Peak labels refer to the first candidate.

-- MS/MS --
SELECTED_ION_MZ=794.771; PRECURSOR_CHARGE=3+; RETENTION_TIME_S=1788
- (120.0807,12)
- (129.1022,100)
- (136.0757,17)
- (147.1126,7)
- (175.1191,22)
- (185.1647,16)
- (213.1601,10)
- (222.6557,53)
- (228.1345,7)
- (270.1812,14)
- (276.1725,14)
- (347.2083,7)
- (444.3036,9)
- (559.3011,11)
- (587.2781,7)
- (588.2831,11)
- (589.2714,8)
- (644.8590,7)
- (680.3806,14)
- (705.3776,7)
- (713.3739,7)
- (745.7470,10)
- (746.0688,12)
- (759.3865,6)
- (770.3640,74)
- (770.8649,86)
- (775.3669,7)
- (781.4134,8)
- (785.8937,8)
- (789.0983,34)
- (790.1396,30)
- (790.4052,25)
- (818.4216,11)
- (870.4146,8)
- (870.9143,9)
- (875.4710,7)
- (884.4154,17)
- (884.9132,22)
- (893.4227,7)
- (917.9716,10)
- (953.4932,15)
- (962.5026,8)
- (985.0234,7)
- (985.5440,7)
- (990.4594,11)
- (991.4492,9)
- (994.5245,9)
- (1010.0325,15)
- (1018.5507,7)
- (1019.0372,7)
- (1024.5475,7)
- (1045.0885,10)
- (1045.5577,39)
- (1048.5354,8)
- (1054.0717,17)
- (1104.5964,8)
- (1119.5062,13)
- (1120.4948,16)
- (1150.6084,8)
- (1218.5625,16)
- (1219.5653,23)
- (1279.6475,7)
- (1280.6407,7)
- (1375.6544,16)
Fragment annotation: 175.12 (y1), 444.30 (y3), 222.66 (y3++), 1018.55 (y17++), 1054.07 (y18++), 745.75 (y19+++), 276.17 (b2), 347.21 (b3), 644.86 (b11++), 680.38 (b12++), 781.41 (b14++), 1104.60 (b19++), 705.38 (y5-NH3), 875.47 (y7-NH3), 917.97 (y15-NH3++), 953.49 (y16-NH3++), 1010.03 (y17-NH3++), 1045.56 (y18-NH3++), 789.10 (parent-NH3+++), 120.08 (imm. F), 136.08 (imm. Y)
Proposed sequence: FKALAVRNPYQAMAVYDRLR 90%
Modified residues: none | Chemical formula: C108H172N32O27S | Monoisotopic mass: 2381.2790 Da | Share of listed intensity explained: 32% | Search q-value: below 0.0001 | From protein: Uncharacterized protein (Amuc_1473, B2UL22) | Protein positions: 166-185 | Taxon: Akkermansia muciniphila | Residues the ladder does not order: L4-Q11, M13-A14, V15-D17, R18-L19

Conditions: Organism of origin: Akkermansia muciniphila ATCC BAA-835. Sample details: strain: MucT (ATCC BAA-835); material: cells; medium: basal medium; treatment: vehicle control; time: 21 h. The enzyme used for digestion was trypsin. Instrument used: Orbitrap Exploris 480. Fragmentation used: HCD.